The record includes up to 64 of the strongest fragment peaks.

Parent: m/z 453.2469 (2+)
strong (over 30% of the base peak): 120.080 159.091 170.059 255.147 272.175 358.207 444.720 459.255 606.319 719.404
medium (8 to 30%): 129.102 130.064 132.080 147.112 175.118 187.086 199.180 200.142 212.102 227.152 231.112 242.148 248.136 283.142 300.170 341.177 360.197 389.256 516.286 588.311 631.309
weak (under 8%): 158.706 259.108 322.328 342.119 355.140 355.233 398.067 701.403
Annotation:
120.080,immonium F
129.102,y1-H2O
147.112,y1
159.091,immonium W
212.102,PN internal
272.175,a2
300.170,b2
341.177,y3-NH3
358.207,y3
459.255,y4
588.311,y5-H2O
606.319,y5
701.403,y6-H2O
719.404,y6
Peptide: WLFTPNK
Confidence: 99%
Modified residues: none
Calculated mass: 904.4807 Da
Precursor error: -1.6 ppm
Explained intensity: 54%
Bonds covered: 5 of 6
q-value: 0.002
Species: Caenorhabditis elegans
Residues the ladder does not order: P5-N6

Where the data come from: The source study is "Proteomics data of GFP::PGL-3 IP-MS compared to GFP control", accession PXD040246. Species sampled: Caenorhabditis elegans. Experimental condition: material: embryos; treatment: heat stress (26 °C); extract: GFP-Trap immunoprecipitation. Digestion was done with trypsin. Setup: Orbitrap Exploris 480, HCD.